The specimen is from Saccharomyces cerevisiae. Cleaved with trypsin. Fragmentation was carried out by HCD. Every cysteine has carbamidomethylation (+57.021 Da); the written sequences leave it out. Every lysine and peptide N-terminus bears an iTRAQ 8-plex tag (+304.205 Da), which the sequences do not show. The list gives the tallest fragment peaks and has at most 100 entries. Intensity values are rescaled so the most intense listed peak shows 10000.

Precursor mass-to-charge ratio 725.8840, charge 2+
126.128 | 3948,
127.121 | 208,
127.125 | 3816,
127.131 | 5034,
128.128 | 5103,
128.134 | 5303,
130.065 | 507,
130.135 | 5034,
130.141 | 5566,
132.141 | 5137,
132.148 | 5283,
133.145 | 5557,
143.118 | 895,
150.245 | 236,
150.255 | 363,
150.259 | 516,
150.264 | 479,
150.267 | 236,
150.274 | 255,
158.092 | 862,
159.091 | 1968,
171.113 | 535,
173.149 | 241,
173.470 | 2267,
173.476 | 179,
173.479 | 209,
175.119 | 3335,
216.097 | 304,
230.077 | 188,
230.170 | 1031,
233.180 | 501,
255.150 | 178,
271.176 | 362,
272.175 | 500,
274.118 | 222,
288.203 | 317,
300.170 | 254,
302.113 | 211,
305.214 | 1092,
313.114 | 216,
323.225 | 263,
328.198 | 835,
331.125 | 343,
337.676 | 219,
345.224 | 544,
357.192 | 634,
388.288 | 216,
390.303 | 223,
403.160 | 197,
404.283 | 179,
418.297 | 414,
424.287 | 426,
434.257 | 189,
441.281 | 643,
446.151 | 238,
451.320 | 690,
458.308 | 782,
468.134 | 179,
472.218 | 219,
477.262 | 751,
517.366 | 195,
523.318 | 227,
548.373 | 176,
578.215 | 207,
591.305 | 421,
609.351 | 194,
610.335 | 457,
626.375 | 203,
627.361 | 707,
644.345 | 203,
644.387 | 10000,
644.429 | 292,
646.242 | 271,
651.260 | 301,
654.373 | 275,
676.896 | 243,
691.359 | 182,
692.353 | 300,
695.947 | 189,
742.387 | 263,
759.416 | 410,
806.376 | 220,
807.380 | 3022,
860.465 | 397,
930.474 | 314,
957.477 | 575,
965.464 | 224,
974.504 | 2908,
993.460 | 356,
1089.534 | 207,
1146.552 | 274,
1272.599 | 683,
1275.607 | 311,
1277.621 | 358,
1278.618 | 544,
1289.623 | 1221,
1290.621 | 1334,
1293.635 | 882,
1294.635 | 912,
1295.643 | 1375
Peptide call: GDNTDWLGIR
Chance of being right: 0.99
Elemental formula: C56[13C]7H99N18[15N]O20 | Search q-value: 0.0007 | From protein: Pentafunctional AROM polypeptide (ARO1, P08566) | Precursor neutral mass: 1449.753 Da
Fragment matches: 158.092: y1-NH3, 159.091: immonium W, 175.119: y1, 271.176: y2-NH3, 288.203: y2, 305.214: cleaved tag, 313.114: int. DNT-H2O, 328.198: y3-NH3, 331.125: int. DNT, 345.224: y3, 357.192: int. WLG, 403.160: int. TDW, 441.281: y4-NH3, 446.151: int. DNTD, 458.308: y4, 472.218: int. DWLG, 477.262: b2, 591.305: b3, 627.361: y5-NH3, 644.387: y5, 692.353: b4, 742.387: y6-NH3, 759.416: y6, 807.380: b5, 860.465: y7, 957.477: y8-NH3, 965.464: a6, 974.504: y8, 993.460: b6, 1089.534: y9